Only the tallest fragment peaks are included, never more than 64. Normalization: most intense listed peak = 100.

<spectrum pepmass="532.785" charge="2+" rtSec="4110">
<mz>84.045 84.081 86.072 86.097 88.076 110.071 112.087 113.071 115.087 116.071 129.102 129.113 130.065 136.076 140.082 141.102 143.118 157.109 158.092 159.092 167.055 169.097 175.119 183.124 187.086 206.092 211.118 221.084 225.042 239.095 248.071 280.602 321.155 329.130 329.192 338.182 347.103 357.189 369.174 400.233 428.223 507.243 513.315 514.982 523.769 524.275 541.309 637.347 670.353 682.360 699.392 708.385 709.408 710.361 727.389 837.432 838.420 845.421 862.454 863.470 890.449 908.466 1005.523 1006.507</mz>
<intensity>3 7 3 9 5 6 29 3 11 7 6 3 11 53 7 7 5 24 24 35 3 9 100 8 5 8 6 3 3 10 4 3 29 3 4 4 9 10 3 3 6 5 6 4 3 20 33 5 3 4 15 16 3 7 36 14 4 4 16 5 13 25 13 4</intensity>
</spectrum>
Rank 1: RAEALWYR
Conf.: 99%
Calculated mass: 1063.5563 Da
Explained intensity: 73%
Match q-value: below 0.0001
Observed mass: 1063.555 Da
Annotated peaks:
mz,ion
84.045,imm(E-H2O)
86.097,imm(L/I)
112.087,imm(R-NH3)
129.113,a1
136.076,imm(Y)
157.109,y1-H2O
158.092,y1-NH3
159.092,imm(W)
175.119,y1
211.118,b2-NH3
321.155,y2-NH3
329.192,a3
338.182,y2
357.189,b3
400.233,a4
428.223,b4
513.315,a5
524.275,p-NH3++
541.309,b5
637.347,y4
699.392,a6
708.385,y5
710.361,b6-NH3
727.389,b6
837.432,y6
862.454,a7
890.449,b7
908.466,y7

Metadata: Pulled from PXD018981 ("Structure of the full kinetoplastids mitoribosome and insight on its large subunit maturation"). Species in the dataset: Leishmania tarentolae and Trypanosoma cruzi cruzi. Digestion: trypsin. Measured on Q Exactive.